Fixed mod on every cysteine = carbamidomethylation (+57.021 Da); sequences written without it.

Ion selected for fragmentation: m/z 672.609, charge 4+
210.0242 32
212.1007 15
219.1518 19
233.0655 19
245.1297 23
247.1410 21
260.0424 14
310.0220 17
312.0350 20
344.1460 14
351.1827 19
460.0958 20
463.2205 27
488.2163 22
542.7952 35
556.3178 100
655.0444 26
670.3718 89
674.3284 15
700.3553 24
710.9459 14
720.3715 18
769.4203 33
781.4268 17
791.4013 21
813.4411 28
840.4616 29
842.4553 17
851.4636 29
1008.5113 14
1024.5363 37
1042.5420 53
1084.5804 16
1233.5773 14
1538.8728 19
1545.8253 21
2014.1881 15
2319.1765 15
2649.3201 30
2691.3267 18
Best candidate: KQVETNLQTVFISDPFAVNPVNAR (prob. 90%)
Modified residues: none
Elemental formula: C120H191N33O37
Calculated mass: 2686.4079 Da
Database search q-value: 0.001
Protein match: DNA-directed RNA polymerase, mitochondrial (RPO41, P13433)
Protein positions: 1128-1151
Assignments: y5 = 556.32, y7 = 769.42, y8 = 840.46, y10 = 1084.58, y10^2+ = 542.80, b6 = 700.36, b7 = 813.44, b9 = 1042.54, b9-H2O = 1024.54, NP internal = 212.10, VF internal = 247.14

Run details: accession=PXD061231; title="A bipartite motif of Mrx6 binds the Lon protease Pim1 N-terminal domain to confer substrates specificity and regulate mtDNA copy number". The biological source of the sample is Saccharomyces cerevisiae. The proteins had been digested by trypsin. Spectra from impact II. The peak lists were processed by MaxQuant, which moves fragments of known charge to their 1+ m/z.